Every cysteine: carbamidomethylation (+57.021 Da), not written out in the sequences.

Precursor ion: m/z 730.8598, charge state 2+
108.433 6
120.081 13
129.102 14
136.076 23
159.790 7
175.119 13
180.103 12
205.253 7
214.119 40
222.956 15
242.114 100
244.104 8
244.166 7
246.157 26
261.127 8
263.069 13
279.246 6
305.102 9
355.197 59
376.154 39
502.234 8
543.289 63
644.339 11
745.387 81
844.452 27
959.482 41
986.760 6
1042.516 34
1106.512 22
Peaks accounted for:
175.119,y1 +R
246.157,y2 +A
543.289,y5 +PAE
644.339,y6 +T
745.387,y7 +T
844.452,y8 +V
959.482,y9 +D
1106.512,y10 +M(ox)
242.114,b3 +(fo)-GGV
355.197,b4 +I
502.234,b5 +M(ox)
1042.516,y10-CH4SO
214.119,a3
261.127,internal IM(ox)
263.069,internal M(ox)D
376.154,internal IM(ox)D
Suggested sequence: (fo)-GGVIM(ox)DVTTPAEAR [probable, 90%]
Modifications: formylation on the N-terminus and oxidation on M5
Formula: C60H101N17O23S
Monoisotopic mass: 1459.6977 Da
Residues whose order the peaks leave open: G1-V3, P10-E12

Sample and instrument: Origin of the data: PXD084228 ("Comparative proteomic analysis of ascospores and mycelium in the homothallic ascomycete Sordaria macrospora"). Sample from Sordaria macrospora. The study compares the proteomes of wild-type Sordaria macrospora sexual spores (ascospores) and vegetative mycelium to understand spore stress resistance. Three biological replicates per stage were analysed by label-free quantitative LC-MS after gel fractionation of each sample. Conditions of this sample: genotype: wild type; medium: SWG medium. Proteins were cut into peptides with trypsin. Acquisition: HCD on Q Exactive HF.